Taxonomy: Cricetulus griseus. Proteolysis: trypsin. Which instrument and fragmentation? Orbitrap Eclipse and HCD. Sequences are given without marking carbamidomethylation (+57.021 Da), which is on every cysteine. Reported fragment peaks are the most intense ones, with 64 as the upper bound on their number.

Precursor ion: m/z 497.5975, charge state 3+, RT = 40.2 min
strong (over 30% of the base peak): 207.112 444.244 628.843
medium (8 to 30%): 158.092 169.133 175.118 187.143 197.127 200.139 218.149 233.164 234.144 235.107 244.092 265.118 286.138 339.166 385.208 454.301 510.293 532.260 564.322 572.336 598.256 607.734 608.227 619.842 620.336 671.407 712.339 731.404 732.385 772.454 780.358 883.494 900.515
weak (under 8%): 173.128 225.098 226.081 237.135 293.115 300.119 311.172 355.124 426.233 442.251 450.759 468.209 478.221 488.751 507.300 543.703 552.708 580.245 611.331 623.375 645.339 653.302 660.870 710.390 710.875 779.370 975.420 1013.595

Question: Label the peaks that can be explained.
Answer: 200.139: y2-H2O, 207.112: a2, 218.149: y2, 226.081: int(EN-H2O), 235.107: b2, 244.092: int(EN), 426.233: y4-H2O, 442.251: y8-NH3^2+, 444.244: y4, 450.759: y8^2+, 507.300: y9^2+, 564.322: y10^2+, 572.336: y5, 619.842: y11-H2O^2+, 620.336: y11-NH3^2+, 628.843: y11^2+, 671.407: y6, 772.454: y7, 900.515: y8, 1013.595: y9

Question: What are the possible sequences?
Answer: AYENLQTVKPEAK [99%]

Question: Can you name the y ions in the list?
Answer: y2, y4, y5, y6, y7, y8, y9, y10 and y11.

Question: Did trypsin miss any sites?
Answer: None present.

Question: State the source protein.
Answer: Fc receptor-like A-like isoform 1 (H671_5g13882, A0A061I3E4), residues 565 to 577; it is shared, with other genes numbering 2.

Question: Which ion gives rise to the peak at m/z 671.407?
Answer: The ion y6 gives the peak at m/z 671.407; it corresponds to the last 6 residues (VKPEAK), charge 1+.